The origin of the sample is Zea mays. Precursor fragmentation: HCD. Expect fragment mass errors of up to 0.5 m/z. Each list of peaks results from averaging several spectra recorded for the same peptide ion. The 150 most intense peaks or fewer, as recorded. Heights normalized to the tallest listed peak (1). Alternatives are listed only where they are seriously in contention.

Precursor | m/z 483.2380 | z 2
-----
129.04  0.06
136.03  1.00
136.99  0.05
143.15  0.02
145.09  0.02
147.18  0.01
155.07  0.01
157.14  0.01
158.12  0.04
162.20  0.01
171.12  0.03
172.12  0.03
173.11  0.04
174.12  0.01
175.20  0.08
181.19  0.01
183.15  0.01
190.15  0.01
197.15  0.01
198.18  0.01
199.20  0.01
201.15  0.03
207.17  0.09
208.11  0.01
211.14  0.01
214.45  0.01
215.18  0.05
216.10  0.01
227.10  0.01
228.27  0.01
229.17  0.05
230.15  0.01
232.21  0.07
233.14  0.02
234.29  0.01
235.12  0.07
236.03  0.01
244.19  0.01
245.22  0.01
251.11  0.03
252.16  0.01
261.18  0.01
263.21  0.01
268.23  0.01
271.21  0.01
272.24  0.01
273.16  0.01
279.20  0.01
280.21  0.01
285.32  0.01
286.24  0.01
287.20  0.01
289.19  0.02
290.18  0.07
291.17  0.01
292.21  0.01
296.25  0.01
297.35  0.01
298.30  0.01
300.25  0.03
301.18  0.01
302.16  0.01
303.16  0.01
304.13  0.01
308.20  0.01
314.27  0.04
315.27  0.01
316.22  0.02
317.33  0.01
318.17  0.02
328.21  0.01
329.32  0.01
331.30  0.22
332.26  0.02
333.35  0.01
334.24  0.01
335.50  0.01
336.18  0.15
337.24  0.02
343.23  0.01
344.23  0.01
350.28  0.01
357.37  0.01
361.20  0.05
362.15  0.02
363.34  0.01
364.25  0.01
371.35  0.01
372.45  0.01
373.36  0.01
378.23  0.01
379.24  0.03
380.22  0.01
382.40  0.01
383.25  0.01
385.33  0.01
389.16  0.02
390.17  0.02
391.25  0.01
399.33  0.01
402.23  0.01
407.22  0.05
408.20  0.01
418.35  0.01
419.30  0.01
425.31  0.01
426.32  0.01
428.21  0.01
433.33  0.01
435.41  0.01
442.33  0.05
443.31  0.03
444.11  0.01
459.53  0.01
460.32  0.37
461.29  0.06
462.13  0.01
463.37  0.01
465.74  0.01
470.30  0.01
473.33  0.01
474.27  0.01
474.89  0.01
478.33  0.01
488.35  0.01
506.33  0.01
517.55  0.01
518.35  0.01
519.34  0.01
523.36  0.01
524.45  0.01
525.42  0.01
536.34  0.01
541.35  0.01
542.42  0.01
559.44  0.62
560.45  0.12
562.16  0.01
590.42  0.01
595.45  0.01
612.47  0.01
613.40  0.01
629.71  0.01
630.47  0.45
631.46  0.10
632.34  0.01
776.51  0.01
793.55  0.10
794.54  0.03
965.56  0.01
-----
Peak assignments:
175.20: y1
232.21: y2
331.30: y3
460.32: y4
559.44: y5
630.47: y6
793.55: y7
173.11: b2
336.18: b3
407.22: b4
158.12: y1-NH3
215.18: y2-NH3
314.27: y3-NH3
442.33: y4-H2O
318.17: b3-H2O
389.16: b4-H2O
379.24: a4
136.03: immonium Y
408.20: b4 13C
461.29: y4 13C
560.45: y5 13C
631.46: y6 13C
794.54: y7 13C
Proposed peptide: GDYAVEVGR (prob. 0.99)
PTMs: none | Chemical formula: C41H64N12O15 | Calculated monoisotopic mass: 964.4614 Da | Intensity explained: 74% | Backbone bonds with an ion: 7 of 8